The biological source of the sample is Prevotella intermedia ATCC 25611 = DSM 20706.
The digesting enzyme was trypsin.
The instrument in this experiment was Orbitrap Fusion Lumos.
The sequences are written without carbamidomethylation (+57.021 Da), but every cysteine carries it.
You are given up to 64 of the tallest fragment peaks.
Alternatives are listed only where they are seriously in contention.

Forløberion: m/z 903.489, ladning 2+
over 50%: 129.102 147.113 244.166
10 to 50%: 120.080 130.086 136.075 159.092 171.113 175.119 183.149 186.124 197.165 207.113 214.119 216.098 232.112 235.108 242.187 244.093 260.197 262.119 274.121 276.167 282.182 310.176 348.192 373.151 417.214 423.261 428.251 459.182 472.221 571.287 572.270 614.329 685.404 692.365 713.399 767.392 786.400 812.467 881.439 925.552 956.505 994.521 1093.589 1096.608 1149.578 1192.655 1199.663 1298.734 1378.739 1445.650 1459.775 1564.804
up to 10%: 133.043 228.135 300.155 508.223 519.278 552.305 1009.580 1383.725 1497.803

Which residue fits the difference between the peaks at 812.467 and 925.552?
The observed gap, 113.085, agrees with the residue mass of leucine or isoleucine (L/I), 113.084.

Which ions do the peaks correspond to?
y1-H2O at 129.102, y1-NH3 at 130.086, Imm-Y at 136.075, y1 at 147.113, Imm-W at 159.092, b2 at 242.187, b3-NH3 at 282.182, int(LGE) at 300.155, y2 at 310.176, int(GEW) at 373.151, y3 at 423.261, b4 at 428.251, int(NTNE) at 459.182, int(GEWV) at 472.221, y4 at 552.305, b5 at 614.329, a6 at 685.404, b12 2+ at 692.365, b6 at 713.399, y6 at 767.392, b7 at 812.467, y7 at 881.439, b8 at 925.552, y8 at 994.521, y9 at 1093.589, y10 at 1192.655, y11 at 1378.739, b12 at 1383.725, y13 at 1564.804

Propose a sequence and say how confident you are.
#1 KLGEWVVINTNELYK, probability 99%
Further peaks fit a co-eluting peptide: SFLCVGLDTDLNKVPK, charge 2, m/z 903.48; its peaks: b2 at 235.108, y2 at 244.166, b3 at 348.192, b4 at 508.223, y11 at 1199.663, y12 at 1298.734